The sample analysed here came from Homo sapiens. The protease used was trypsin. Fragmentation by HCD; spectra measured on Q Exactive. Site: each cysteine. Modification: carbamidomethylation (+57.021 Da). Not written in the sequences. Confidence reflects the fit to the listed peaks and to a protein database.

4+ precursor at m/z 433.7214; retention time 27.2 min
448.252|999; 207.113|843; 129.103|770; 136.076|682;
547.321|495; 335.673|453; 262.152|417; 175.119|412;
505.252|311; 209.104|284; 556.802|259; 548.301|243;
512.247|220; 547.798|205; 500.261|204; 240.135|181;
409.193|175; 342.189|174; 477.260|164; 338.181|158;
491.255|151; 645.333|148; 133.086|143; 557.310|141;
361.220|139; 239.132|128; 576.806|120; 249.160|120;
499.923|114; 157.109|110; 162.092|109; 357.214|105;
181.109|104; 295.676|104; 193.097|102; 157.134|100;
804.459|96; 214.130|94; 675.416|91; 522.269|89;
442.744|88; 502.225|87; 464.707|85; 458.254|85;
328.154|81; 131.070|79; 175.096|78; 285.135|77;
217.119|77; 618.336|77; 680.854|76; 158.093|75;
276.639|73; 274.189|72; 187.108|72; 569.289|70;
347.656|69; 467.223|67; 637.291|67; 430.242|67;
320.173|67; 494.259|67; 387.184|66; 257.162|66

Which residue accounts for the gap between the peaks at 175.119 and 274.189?
The observed gap, 99.070, agrees with the residue mass of valine (V), 99.068.

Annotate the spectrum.
448.252,y4
207.113,a2
136.076,immonium Y
547.321,y5
175.119,y1
209.104,internal-HA
500.261,y13(3+) 13C
645.333,y11(2+)
361.220,y3
576.806,y10(2+)
499.923,y13(3+)
157.109,y1-H2O
357.214,internal-EKV
181.109,internal-HA-CO
804.459,y7
675.416,y6
464.707,b8(2+)
458.254,y8-NH3(2+)
285.135,internal-FH
680.854,y12(2+)
158.093,y1-NH3
274.189,y2
187.108,internal-VS
637.291,b6
430.242,y4-H2O
257.162,y2-NH3

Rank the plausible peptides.
SFHAHGYQEKVSSVR - confident